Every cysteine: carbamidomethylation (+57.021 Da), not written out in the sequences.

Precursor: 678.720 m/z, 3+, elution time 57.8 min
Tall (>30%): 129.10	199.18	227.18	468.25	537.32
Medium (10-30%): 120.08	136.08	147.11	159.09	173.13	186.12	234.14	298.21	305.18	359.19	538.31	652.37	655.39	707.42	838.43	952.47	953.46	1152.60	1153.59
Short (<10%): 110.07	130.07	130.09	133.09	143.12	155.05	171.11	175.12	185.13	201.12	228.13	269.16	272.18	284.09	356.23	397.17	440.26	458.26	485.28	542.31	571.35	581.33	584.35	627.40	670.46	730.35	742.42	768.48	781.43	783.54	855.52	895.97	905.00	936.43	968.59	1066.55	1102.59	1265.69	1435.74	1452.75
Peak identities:
mz,ion
147.11,y1
234.14,y2
305.18,y3
468.25,y4
581.33,y5
652.37,y6
838.43,y8
952.47,y9
1152.60,y11
1265.69,y12
227.18,b2
298.21,b3
768.48,b7
968.59,b9
129.10,y1-H2O
130.09,y1-NH3
781.43,y14-H2O++
199.18,a2
143.12,int AV-CO
171.11,int AV
173.13,int LS-CO
185.13,int LA
186.12,int GK
201.12,int LS
228.13,int IN
356.23,int AVGK
485.28,int GKWL
136.08,Y immonium
159.09,W immonium
Interpretation: LLAVGKWLSINGEAIYASK at M+1 0.65; else LLAVGKWLSIN[+0.9840]GEAIYASK 0.25
Protein: Tissue alpha-L-fucosidase (FUCA1, P04066)
Position in protein: 355-373
Taxon: Homo sapiens
Measured neutral mass: 2033.138 Da (M+1 peak)

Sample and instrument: The sample originates from Homo sapiens. The enzyme used for digestion was trypsin. Frag. method: HCD.